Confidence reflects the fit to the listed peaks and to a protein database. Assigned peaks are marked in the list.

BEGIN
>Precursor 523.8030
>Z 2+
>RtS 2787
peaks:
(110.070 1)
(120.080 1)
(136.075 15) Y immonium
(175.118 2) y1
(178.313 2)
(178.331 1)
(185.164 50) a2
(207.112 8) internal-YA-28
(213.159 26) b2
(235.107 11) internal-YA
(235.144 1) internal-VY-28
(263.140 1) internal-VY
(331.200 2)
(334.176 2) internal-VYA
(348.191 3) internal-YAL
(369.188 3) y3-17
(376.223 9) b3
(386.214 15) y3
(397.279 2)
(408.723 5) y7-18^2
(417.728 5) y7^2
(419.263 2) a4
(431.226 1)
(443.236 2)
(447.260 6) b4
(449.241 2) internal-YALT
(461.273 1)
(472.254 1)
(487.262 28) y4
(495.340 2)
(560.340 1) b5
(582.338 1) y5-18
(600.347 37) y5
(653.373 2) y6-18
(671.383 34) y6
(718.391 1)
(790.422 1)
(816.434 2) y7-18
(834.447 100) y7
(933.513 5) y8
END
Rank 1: LVYALTPNR
P(correct): 99%
Mods: none
Share of listed intensity explained: 95%

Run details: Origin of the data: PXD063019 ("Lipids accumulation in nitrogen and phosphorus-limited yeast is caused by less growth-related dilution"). The study covers Yarrowia lipolytica and Rhodotorula toruloides. Experimental condition: strain: IFO0880; material: cells; method: label-free data-dependent acquisition, Orbitrap Fusion Lumos. Enzymatic digestion was performed using trypsin. The peptide ions were fragmented by HCD.